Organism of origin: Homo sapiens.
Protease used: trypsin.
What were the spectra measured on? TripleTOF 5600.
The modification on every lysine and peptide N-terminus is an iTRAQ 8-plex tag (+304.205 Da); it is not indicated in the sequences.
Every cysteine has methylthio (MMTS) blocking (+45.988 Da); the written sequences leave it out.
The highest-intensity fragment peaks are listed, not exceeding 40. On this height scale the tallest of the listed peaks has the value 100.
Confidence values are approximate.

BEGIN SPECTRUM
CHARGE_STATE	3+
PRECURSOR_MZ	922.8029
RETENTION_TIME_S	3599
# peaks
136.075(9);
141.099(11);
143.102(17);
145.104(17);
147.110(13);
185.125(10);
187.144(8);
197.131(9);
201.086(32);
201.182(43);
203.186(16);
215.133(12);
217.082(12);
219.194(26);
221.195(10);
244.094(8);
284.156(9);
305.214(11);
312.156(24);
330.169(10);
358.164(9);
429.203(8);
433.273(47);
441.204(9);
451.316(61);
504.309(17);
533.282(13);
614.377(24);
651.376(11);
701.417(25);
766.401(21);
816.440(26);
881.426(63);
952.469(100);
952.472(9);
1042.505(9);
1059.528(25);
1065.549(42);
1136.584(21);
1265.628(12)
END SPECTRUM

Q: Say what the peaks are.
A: y1 +K (451.316) | y2 +Y (614.377) | y3 +S (701.417) | y4 +D (816.440) | y6 +NE (1059.528) | b1 +Q (433.273) | b2 +A (504.309) | b3 +F (651.376) | b4 +D (766.401) | b5 +D (881.426) | b6 +A (952.469) | b7 +I (1065.549) | b8 +A (1136.584) | b9 +E (1265.628) | y6-NH3 (1042.505) | AE internal (201.086) | DT internal (217.082) | NE internal (244.094) | imm Y (136.075) | whole tag (305.214)

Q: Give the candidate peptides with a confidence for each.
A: QAFDDAIAELDTLNEDSYK
Assignment confidence: almost certain, 99%

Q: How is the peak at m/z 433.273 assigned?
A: The annotation at m/z 433.273 is b1, which stands for the first residue (Q), charge 1+.

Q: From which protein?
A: 14-3-3 protein eta (YWHAH, Q04917), residues 199 to 217.